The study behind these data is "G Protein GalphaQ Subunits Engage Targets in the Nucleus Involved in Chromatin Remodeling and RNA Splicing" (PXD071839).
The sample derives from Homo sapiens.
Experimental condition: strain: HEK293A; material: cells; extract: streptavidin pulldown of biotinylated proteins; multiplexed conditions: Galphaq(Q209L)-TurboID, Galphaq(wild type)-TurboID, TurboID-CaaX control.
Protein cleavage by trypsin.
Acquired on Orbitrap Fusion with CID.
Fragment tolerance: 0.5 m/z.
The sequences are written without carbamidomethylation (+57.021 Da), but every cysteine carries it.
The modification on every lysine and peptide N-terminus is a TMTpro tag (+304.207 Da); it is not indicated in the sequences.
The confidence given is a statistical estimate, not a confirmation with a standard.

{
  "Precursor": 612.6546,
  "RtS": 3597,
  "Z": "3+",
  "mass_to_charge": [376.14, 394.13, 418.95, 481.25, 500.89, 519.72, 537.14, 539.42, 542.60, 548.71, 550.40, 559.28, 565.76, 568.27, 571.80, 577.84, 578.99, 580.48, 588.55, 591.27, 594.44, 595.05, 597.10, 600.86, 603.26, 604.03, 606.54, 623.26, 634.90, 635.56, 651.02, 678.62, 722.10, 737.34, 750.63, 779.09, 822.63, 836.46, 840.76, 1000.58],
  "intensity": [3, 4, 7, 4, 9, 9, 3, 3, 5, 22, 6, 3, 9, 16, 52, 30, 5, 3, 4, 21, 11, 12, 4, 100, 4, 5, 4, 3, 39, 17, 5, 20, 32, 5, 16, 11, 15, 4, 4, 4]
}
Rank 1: GSSSGGVKSSGGSSS
Assignment confidence: 99%
Modified residues: only the fixed ones
Formula: C61[13C]14H128N18[15N]4O30
Calculated monoisotopic mass: 1834.9518 Da
Matched intensity: 37%
Bond coverage: 10 of 14
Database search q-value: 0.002
Source protein: Keratin, type II cytoskeletal 1 (KRT1, P04264)
Organism: Homo sapiens
Precursor neutral mass: 1834.942 Da
Peptide ends: one end was not made by the enzyme
Order not fixed by the main ion series: G1-S3
Annotated peaks: {"376.14": "y5-H2O", "394.13": "y5", "418.95": "b7++", "481.25": "y6", "500.89": "y8++", "568.27": "y7", "623.26": "b4", "634.90": "b8++", "651.02": "y12++", "678.62": "b9++", "722.10": "b10++", "737.34": "b6", "750.63": "b11++", "779.09": "b12++", "822.63": "b13++", "836.46": "b7", "1000.58": "y8"}